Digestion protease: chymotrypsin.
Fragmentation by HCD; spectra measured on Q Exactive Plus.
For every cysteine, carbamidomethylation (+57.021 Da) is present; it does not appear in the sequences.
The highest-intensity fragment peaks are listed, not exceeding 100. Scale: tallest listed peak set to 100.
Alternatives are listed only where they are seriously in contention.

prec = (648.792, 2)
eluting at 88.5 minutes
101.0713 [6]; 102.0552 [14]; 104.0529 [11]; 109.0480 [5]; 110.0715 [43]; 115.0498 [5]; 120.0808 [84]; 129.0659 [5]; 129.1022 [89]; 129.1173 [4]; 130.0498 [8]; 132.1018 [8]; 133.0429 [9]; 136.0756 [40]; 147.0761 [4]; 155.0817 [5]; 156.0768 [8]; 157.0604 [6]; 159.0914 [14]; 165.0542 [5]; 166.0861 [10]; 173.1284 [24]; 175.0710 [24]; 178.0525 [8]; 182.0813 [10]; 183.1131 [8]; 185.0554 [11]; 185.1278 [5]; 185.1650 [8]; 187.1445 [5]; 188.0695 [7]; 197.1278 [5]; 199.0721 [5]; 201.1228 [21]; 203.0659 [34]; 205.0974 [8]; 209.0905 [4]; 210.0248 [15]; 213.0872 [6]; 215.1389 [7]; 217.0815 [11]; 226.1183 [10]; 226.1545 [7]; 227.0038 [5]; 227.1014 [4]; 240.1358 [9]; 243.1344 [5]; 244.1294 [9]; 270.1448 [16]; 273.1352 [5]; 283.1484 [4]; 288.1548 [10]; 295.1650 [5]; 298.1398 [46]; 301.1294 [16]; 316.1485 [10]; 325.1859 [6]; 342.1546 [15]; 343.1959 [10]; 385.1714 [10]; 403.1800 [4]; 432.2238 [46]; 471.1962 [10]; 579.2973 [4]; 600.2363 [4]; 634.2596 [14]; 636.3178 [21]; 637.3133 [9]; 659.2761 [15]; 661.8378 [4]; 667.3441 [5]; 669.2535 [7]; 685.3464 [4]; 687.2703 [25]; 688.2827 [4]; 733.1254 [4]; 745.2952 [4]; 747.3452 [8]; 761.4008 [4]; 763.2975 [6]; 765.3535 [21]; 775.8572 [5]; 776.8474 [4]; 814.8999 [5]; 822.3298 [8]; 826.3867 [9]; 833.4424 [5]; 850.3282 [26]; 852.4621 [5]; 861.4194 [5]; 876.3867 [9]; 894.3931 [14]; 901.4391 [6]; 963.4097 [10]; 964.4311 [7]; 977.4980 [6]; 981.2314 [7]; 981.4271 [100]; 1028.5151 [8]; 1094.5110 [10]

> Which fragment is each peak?
132.1018 is y1+ +L, 295.1650 is y2+ +Y, 432.2238 is y3+ +H, 579.2973 is y4+ +F, 636.3178 is y5+ +G, 765.3535 is y6+ +E, 894.3931 is y7+ +E, 981.4271 is y8+ +S, 1094.5110 is y9+ +I, 203.0659 is b2+ +DS, 316.1485 is b3+ +I, 403.1800 is b4+ +S, 747.3452 is y6-H2O+, 876.3867 is y7-H2O+, 963.4097 is y8-H2O+, 185.0554 is b2-H2O+, 298.1398 is b3-H2O+, 385.1714 is b4-H2O+, 175.0710 is a2+, 288.1548 is a3+, 173.1284 is internal SI-CO, 183.1131 is internal SI-H2O, 199.0721 is internal SE-H2O, 201.1228 is internal SI, 205.0974 is internal GF, 217.0815 is internal SE, 273.1352 is internal HY-CO, 301.1294 is internal HY, 342.1546 is internal GFH, 471.1962 is internal EGFH, 102.0552 is immonium E, 110.0715 is immonium H, 120.0808 is immonium F, 136.0756 is immonium Y

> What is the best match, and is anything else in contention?
DSISEEGFHYL 99%

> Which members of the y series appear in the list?
y1, y2, y3, y4, y5, y6, y7, y8 and y9.

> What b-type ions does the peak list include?
b2, b3 and b4.

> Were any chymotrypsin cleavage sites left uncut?
2; cleavage was missed after F8 and Y10.